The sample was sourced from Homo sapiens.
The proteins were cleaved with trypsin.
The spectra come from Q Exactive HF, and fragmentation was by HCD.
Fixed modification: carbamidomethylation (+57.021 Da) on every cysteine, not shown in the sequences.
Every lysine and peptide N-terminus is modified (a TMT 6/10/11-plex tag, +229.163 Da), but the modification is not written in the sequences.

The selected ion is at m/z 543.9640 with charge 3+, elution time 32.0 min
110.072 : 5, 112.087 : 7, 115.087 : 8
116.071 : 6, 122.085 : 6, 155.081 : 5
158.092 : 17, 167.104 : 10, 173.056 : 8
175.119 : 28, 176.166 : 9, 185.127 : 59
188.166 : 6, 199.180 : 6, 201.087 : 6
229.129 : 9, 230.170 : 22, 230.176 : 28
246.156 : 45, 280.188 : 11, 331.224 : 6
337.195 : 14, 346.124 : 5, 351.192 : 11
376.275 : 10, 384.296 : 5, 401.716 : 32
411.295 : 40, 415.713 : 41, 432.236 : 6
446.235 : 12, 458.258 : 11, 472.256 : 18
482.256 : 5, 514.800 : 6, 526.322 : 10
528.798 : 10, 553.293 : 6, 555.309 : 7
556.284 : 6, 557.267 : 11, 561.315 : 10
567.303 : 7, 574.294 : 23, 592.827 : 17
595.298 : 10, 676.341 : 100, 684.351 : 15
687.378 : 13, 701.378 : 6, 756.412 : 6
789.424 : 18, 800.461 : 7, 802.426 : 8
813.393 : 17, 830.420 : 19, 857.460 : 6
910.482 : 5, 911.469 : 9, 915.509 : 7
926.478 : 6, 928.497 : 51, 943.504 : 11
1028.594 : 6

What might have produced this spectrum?
REGEELIQAEAR (secure)

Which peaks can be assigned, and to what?
246.16 [y2+], 415.71 [b5++], 175.12 [y1+], 574.29 [y5+], 230.17 [intact tag], 830.42 [b5+], 472.26 [b6++], 813.39 [b5-NH3+], 158.09 [y1-NH3+], 592.83 [b8++], 684.35 [b4-NH3+], 687.38 [y6+], 446.24 [y4+], 943.50 [b6+], 351.19 [b4++], 557.27 [y5-NH3+], 528.80 [b7++], 229.13 [y2-NH3+], 802.43 [a5+], 555.31 [b3-NH3+], 800.46 [y7+], 915.51 [a6+], 112.09 [Imm-R-NH3], 701.38 [b4+], 926.48 [b6-NH3+], 556.28 [y5-H2O+]